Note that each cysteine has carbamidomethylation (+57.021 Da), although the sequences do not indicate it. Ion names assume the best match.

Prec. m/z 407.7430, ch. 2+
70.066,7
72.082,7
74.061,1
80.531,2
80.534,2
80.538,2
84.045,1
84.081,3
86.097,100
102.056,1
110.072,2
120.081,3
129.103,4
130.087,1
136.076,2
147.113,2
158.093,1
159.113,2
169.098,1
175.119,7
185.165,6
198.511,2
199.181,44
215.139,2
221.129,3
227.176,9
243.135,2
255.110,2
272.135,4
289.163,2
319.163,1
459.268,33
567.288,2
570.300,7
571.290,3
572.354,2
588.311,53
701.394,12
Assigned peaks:
- 84.045: immonium E-H2O
- 86.097: immonium L/I
- 102.056: immonium E
- 158.093: y1-NH3
- 175.119: y1
- 199.181: a2
- 215.139: internal LE-CO
- 227.176: b2
- 243.135: internal LE
- 272.135: y2-NH3
- 289.163: y2
- 459.268: y4
- 570.300: y5-H2O
- 571.290: y5-NH3
- 588.311: y5
- 701.394: y6
First choice: LLEGLNR
Conf.: 0.99
Formula: C35H63N11O11 | Bond coverage: 5 of 6 | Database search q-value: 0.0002 | Species: Schistosoma mansoni | Neutral mass: 813.471 Da | Order not shown by the fragments: G4-L5

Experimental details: Material from Schistosoma mansoni was analysed. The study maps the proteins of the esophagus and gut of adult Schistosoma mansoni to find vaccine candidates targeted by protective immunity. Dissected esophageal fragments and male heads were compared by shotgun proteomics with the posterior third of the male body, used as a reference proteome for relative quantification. Sample conditions: material: esophageal fragment; time: adult, 45 days after mouse infection. The peptides come from proteins digested with trypsin.